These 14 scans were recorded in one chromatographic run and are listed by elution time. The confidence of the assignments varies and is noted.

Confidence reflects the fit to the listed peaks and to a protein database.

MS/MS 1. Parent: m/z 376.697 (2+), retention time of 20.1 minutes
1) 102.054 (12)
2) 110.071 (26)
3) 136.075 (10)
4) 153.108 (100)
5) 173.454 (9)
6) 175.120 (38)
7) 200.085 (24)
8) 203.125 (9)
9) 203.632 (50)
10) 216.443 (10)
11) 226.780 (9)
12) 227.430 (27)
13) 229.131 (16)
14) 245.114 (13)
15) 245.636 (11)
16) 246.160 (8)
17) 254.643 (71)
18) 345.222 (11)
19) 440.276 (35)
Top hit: unidentified

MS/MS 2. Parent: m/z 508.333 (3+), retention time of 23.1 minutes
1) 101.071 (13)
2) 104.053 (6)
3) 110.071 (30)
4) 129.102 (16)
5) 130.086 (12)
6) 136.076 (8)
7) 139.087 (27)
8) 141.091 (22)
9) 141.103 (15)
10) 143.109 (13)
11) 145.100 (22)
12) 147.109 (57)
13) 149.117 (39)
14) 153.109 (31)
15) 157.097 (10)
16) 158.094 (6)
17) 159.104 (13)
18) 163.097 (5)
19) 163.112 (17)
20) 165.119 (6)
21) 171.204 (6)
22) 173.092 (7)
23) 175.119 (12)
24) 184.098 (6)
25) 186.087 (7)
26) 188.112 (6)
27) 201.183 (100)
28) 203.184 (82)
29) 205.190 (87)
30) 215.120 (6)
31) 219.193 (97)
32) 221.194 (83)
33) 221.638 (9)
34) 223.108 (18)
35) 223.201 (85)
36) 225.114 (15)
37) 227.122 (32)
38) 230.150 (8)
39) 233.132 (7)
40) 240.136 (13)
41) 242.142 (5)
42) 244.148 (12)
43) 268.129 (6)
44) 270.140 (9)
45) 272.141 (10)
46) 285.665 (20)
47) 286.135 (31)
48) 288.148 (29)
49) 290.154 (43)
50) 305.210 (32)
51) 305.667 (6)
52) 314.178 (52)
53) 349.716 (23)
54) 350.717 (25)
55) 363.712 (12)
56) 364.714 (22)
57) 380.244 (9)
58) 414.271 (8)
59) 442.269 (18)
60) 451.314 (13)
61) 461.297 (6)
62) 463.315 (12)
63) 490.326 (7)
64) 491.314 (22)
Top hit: no reliable match

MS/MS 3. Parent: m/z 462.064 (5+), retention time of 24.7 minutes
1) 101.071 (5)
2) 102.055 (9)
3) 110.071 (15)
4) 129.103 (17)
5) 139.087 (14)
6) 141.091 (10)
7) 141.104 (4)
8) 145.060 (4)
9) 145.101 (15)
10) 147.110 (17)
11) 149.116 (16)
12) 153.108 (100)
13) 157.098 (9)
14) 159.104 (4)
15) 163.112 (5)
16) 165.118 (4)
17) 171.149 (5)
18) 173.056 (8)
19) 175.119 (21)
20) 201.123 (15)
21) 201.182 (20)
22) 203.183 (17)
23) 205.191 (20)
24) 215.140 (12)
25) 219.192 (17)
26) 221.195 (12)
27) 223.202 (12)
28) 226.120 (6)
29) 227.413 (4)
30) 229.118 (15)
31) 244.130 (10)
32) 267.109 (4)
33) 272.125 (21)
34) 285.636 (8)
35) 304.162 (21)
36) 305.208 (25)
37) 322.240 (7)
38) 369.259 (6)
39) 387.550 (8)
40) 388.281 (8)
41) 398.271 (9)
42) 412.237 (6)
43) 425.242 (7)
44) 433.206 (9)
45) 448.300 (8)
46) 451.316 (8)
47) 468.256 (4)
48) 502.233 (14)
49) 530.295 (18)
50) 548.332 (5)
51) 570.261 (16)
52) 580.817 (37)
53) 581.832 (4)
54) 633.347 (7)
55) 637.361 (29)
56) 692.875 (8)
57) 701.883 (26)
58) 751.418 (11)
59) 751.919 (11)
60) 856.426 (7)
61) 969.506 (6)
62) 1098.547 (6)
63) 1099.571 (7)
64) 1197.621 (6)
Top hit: no confident match

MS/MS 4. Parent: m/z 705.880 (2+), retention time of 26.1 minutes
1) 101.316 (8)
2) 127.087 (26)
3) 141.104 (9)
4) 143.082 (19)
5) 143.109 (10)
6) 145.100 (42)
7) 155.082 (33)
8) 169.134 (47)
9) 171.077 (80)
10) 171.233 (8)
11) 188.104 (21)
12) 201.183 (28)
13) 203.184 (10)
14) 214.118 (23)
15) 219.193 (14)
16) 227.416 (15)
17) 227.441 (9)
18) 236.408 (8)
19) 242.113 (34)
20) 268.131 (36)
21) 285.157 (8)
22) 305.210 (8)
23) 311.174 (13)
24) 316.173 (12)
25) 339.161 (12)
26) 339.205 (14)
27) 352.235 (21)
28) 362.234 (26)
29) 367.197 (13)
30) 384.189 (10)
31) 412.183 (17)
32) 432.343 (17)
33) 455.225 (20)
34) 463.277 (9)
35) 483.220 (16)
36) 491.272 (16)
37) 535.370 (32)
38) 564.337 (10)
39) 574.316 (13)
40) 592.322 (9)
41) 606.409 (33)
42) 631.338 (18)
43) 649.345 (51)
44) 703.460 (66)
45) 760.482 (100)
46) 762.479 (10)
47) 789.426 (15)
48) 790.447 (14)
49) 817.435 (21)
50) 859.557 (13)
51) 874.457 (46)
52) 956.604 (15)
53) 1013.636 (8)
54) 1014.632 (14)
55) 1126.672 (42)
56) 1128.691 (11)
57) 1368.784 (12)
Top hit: unknown

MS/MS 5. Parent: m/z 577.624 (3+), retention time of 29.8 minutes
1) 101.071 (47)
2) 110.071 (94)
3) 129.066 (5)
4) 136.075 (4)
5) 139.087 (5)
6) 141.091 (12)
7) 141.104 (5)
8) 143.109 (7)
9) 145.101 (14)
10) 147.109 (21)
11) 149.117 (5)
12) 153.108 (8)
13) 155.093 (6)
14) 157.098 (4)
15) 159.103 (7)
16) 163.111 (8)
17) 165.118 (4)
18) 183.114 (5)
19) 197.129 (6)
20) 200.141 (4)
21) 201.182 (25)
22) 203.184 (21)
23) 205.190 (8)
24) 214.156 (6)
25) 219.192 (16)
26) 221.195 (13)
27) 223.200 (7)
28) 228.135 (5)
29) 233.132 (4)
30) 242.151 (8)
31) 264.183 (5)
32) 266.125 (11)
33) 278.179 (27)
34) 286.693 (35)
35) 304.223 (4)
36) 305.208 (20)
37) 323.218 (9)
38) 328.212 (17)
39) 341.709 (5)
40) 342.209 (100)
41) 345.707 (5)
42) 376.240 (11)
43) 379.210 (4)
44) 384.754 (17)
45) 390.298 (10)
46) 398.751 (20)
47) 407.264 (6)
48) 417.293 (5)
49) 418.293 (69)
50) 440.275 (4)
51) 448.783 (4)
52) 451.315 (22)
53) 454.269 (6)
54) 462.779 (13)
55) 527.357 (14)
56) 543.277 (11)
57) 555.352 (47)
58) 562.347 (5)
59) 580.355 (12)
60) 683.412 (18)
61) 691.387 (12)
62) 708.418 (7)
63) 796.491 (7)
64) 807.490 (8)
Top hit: no reliable match

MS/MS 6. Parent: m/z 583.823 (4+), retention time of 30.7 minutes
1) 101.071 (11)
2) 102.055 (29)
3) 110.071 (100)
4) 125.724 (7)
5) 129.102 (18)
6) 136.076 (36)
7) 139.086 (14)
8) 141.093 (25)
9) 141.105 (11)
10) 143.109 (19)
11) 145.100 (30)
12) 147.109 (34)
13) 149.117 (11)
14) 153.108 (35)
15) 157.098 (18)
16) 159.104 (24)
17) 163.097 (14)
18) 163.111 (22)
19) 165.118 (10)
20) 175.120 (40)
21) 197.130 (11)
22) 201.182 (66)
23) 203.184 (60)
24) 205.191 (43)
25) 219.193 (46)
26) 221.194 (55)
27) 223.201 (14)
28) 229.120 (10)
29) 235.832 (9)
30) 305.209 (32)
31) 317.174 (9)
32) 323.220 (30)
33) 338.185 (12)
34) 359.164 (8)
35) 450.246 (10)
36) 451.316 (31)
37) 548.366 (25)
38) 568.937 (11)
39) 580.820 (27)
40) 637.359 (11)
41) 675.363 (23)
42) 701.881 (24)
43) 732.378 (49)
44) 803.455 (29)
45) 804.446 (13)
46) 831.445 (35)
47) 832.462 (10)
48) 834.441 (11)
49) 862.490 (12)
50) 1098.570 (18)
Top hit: unknown

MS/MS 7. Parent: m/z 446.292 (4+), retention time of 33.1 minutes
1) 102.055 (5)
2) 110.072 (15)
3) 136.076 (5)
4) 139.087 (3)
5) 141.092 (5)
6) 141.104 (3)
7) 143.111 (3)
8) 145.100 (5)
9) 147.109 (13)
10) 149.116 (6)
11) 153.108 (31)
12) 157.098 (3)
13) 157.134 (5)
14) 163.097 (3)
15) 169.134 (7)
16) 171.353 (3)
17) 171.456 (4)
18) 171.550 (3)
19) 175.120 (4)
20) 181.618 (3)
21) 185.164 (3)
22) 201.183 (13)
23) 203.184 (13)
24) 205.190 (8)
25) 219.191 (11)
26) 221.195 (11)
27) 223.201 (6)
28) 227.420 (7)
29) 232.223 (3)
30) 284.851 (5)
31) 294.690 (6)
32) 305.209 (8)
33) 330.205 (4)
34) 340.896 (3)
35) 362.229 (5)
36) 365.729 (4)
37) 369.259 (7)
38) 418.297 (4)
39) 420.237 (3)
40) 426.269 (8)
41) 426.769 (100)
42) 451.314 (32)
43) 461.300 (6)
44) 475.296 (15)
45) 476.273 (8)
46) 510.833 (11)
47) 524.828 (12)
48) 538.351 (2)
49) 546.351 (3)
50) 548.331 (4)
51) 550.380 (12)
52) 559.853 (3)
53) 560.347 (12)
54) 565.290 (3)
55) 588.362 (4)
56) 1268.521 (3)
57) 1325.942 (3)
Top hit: (itraq8)-K(itraq8)DPVAIVK(itraq8) (95%)
Peak identities: 451.314 y1+ +K(itraq8) | 550.380 y2+ +V | 369.259 b1++ +(itraq8)-K(itraq8) | 426.769 b2++ +D | 475.296 b3++ +P | 524.828 b4++ +V | 560.347 b5++ +A | 305.209 cleaved tag

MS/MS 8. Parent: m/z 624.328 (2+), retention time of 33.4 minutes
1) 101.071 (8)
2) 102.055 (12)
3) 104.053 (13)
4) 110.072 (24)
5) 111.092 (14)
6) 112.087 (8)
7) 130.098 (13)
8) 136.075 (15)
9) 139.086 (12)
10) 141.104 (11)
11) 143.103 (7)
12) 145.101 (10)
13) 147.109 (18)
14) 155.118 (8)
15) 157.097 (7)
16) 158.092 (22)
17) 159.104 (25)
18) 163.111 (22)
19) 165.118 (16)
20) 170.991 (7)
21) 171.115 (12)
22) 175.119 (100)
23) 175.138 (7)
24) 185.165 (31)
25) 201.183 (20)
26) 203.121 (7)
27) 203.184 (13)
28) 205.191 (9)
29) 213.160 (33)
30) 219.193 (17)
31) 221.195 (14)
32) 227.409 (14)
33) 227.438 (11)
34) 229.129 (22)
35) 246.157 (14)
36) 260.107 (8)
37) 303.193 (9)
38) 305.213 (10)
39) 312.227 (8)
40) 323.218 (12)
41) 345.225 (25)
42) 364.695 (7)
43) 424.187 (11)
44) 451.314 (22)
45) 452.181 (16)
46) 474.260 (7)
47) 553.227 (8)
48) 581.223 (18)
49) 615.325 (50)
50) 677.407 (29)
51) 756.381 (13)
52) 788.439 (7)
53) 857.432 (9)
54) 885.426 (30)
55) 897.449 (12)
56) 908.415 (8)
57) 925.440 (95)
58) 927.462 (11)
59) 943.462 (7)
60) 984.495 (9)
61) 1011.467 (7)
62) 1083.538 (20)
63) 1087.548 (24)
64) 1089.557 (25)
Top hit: unknown

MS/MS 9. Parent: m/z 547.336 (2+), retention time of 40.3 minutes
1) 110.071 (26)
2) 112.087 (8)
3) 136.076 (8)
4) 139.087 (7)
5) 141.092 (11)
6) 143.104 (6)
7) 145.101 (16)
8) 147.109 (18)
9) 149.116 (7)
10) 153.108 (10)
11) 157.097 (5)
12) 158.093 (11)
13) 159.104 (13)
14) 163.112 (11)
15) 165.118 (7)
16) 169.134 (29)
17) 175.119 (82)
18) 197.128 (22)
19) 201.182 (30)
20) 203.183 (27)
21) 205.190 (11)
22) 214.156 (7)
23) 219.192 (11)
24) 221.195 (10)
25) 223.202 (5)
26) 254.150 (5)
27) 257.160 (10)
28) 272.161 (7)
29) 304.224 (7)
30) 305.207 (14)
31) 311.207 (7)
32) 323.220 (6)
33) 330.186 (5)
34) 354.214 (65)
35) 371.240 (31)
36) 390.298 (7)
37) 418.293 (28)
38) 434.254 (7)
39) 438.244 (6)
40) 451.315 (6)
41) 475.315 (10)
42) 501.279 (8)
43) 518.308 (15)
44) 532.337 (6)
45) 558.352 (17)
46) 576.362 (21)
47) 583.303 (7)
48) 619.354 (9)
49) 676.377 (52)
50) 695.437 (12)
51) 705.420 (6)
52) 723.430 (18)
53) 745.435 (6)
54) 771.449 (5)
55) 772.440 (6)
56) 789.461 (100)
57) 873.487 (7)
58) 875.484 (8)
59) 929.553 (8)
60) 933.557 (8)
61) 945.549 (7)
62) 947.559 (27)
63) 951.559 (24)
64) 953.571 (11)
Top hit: (itraq8)-LGTFPVR (75%)
Peak identities: 175.119 y1+ +R | 371.240 y3+ +PV | 518.308 y4+ +F | 619.354 y5+ +T | 676.377 y6+ +G | 418.293 b1+ +(itraq8)-L | 475.315 b2+ +G | 576.362 b3+ +T | 723.430 b4+ +F | 158.093 y1-NH3+ | 257.160 y2-NH3+ | 354.214 y3-NH3+ | 501.279 y4-NH3+ | 558.352 b3-H2O+ | 705.420 b4-H2O+ | 390.298 a1+ | 695.437 a4+ | 112.087 Imm-R-NH3

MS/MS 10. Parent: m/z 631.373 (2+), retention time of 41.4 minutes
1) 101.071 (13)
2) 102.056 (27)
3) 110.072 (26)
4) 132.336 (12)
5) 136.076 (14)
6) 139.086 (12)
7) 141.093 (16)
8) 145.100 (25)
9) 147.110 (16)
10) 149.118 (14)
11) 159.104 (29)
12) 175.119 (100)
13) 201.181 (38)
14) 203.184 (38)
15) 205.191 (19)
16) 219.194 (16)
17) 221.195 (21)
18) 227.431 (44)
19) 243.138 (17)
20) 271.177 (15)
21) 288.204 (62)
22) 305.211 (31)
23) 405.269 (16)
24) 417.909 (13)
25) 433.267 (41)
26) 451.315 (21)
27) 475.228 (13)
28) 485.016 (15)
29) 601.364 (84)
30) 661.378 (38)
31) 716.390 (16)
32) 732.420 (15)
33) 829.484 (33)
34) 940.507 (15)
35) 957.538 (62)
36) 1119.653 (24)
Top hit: (itraq8)-QLDALELR (90%)
Peak identities: 175.119 y1+ +R | 288.204 y2+ +L | 601.364 y5+ +ALE | 716.390 y6+ +D | 829.484 y7+ +L | 433.267 b1+ +(itraq8)-Q | 661.378 b3+ +LD | 732.420 b4+ +A | 271.177 y2-NH3+ | 957.538 b6-NH3+ | 405.269 a1+ | 101.071 Imm-Q | 102.056 Imm-E | 305.211 cleaved tag

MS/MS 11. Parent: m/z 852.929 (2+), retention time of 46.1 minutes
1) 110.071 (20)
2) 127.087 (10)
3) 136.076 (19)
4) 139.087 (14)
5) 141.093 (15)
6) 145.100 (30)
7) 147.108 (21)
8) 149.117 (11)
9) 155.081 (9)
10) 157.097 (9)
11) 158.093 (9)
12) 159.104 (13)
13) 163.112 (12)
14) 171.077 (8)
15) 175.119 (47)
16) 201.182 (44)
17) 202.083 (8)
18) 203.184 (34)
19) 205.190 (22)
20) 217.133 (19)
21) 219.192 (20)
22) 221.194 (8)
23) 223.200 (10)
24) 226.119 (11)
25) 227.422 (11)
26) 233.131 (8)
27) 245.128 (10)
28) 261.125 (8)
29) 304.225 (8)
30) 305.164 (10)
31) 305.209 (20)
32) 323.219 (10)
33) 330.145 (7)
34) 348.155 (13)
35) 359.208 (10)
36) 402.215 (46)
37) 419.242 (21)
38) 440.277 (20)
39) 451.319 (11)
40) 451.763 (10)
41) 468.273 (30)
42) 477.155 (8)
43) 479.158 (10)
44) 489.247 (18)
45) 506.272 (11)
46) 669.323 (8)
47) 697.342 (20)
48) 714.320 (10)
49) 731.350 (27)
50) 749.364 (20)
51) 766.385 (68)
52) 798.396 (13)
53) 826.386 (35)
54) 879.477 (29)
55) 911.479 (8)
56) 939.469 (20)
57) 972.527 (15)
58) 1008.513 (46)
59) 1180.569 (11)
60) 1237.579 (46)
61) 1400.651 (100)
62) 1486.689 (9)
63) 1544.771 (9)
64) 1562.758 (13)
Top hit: (itraq8)-YGGDEIPYSPFR (99%)
Peak identities: 175.119 y1+ +R | 419.242 y3+ +PF | 506.272 y4+ +S | 669.323 y5+ +Y | 766.385 y6+ +P | 879.477 y7+ +I | 1008.513 y8+ +E | 1180.569 y10+ +GD | 1237.579 y11+ +G | 468.273 b1+ +(itraq8)-Y | 697.342 b4+ +GGD | 826.386 b5+ +E | 939.469 b6+ +I | 158.093 y1-NH3+ | 305.164 y2-NH3+ | 402.215 y3-NH3+ | 489.247 y4-NH3+ | 749.364 y6-NH3+ | 440.277 a1+ | 798.396 a5+ | 911.479 a6+ | 217.133 internal PF-CO | 245.128 internal PF | 261.125 internal PY | 330.145 internal PYS-H2O | 348.155 internal PYS | 136.076 Imm-Y

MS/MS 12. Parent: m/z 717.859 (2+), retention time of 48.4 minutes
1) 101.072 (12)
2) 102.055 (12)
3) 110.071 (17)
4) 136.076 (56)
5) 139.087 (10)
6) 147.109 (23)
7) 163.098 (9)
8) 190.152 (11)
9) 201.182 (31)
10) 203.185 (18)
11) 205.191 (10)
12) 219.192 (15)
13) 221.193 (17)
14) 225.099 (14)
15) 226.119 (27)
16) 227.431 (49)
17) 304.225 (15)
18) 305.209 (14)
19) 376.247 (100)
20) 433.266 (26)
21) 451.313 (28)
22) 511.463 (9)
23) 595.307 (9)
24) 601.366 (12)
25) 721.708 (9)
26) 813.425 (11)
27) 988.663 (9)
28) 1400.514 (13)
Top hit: no confident match

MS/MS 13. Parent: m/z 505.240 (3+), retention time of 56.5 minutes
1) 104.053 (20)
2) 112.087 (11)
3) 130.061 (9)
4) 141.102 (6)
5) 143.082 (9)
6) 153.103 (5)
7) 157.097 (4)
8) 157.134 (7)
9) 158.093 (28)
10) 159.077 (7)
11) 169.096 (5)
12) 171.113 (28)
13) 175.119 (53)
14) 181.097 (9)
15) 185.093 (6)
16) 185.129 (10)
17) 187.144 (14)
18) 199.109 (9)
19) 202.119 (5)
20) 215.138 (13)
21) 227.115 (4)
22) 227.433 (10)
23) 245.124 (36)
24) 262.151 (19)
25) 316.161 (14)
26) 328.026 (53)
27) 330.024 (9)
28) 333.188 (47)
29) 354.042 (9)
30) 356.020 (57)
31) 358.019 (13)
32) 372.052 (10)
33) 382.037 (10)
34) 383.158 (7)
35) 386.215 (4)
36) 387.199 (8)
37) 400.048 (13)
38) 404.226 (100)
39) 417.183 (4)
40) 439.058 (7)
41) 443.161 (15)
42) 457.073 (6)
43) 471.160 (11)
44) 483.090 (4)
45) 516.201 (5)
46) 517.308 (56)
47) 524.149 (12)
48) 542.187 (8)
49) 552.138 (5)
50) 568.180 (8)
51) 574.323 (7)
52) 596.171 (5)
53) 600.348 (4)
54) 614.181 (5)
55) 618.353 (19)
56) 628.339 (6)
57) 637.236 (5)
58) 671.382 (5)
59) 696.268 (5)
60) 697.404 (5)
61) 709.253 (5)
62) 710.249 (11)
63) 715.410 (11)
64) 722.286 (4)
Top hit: unassigned

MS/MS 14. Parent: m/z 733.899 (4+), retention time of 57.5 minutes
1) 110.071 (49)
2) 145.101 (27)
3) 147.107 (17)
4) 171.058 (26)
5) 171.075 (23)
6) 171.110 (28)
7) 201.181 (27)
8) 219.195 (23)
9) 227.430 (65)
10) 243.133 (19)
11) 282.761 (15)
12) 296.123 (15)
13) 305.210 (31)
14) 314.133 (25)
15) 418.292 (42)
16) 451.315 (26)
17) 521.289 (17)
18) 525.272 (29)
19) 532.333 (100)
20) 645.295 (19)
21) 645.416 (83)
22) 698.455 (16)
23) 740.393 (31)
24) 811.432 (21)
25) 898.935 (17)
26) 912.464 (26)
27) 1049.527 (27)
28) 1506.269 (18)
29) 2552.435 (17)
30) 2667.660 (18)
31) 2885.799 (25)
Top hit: (itraq8)-LNLPTDTLQELLEVHTAC(cam)EK(itraq8) (90%)
Peak identities: 451.315 y1+ +K(itraq8) | 740.393 y3+ +C(cam)E | 811.432 y4+ +A | 912.464 y5+ +T | 1049.527 y6+ +H | 525.272 y6++ | 418.292 b1+ +(itraq8)-L | 532.333 b2+ +N | 645.416 b3+ +L | 243.133 internal EL | 296.123 internal PTD-H2O | 314.133 internal PTD | 110.071 Imm-H | 305.210 cleaved tag

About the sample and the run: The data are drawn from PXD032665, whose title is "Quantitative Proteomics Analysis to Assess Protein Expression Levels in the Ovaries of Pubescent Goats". Material from Capra hircus was analysed. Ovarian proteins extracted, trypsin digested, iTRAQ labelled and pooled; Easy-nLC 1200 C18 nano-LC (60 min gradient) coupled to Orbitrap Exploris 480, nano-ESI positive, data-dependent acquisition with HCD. Recorded for this sample: strain: Anhui white goat; material: ovary; itraq mix: prepubertal and pubertal ovaries. The enzyme used for digestion was trypsin.